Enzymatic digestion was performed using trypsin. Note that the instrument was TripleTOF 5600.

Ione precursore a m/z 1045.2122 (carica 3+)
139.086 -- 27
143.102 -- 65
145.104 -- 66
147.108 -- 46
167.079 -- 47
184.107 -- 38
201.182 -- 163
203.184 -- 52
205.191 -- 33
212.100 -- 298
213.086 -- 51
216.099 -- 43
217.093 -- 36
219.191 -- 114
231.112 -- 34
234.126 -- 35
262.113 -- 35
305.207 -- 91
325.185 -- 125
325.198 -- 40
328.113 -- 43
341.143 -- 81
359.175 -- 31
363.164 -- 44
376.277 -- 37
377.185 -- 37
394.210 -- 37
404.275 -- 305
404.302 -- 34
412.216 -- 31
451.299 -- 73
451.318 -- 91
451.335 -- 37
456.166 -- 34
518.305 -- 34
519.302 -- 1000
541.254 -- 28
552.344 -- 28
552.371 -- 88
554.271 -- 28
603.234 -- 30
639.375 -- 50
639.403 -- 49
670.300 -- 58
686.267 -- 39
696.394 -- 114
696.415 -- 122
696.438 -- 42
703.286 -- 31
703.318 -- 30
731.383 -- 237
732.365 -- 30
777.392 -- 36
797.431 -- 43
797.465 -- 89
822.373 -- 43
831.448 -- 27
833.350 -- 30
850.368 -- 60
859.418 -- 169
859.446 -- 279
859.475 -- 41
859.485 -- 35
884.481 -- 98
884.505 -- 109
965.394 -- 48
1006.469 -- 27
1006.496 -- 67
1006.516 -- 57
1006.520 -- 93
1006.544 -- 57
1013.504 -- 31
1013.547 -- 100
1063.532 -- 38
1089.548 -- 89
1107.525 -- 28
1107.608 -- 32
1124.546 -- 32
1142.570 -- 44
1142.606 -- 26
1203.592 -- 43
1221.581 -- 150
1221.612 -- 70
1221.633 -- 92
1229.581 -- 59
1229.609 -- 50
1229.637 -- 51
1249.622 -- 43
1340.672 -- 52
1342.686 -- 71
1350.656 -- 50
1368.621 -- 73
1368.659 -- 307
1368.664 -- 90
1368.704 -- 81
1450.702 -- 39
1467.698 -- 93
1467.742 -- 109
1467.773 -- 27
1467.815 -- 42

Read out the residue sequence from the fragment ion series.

The neutral mass of the precursor (m/z 1045.2122, 3+) is 3132.615 Da.

y fragments, read from the C-terminus, starting with one water and one proton (19.018):
y1 451.318: +432.300 = K(+304.21)
y2 552.371: +101.053 = T
y3 639.403: +87.032 = S
y4 696.415: +57.012 = G
y5 797.465: +101.050 = T
y6 884.505: +87.040 = S
y7 1013.547: +129.042 = E
y8 1142.570: +129.023 = E
y9 1229.609: +87.039 = S
y10 1342.686: +113.077 = L/I
Delta (MH+ - last y): 1790.94 = an open gap

b series, N-terminal end first, starting from the mass of a proton (1.007):
b1 404.275: +403.268 = V with the terminal +304.21
b2 519.302: +115.027 = D
b4 731.383: +212.081 = a mass that would fit D + P
b5 859.446: +128.063 = Q
b6 1006.516: +147.070 = F
b8 1221.612: +215.096 = a mass that would fit N + T, or Q + S
b9 1368.664: +147.052 = F
b10 1467.742: +99.078 = V

From b 1467.742, y 1342.686 and the neutral mass: 324.20 = an open gap

Together the steps give (itraq8)-VD<gap 212.081>QF<gap 215.096>FV<gap 324.20>LSEESTGSTK(itraq8), with each open stretch written as its mass. L is written for L/I.

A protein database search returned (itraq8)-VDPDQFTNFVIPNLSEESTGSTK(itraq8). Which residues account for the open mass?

PD weighs 212.080, for the gap of 212.081.
TN weighs 215.091, for the gap of 215.096.
IPN weighs 324.180, for the gap of 324.20.
Peptide mass: 3132.608 Da (calculated).

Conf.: very strong
Annotation: 184.11 int PN-CO, 212.10 int PN, 213.09 int DP, 216.10 int TN, 325.19 int IPN, 328.11 int DPD, 341.14 int PDQ, 363.16 int FTN, 404.28 b1, 412.22 int PNLS, 451.32 y1, 519.30 b2, 552.37 y2, 639.40 y3, 670.30 int PNLSEE, 696.42 y4, 731.38 b4, 777.39 y12^2, 797.47 y5, 831.45 a5, 859.45 b5, 884.51 y6, 1006.52 b6, 1013.55 y7, 1089.55 b7-H2O, 1142.57 y8, 1203.59 b8-H2O, 1221.61 b8, 1229.61 y9, 1340.67 a9, 1342.69 y10, 1350.66 b9-H2O, 1368.66 b9, 1450.70 b10-NH3, 1467.74 b10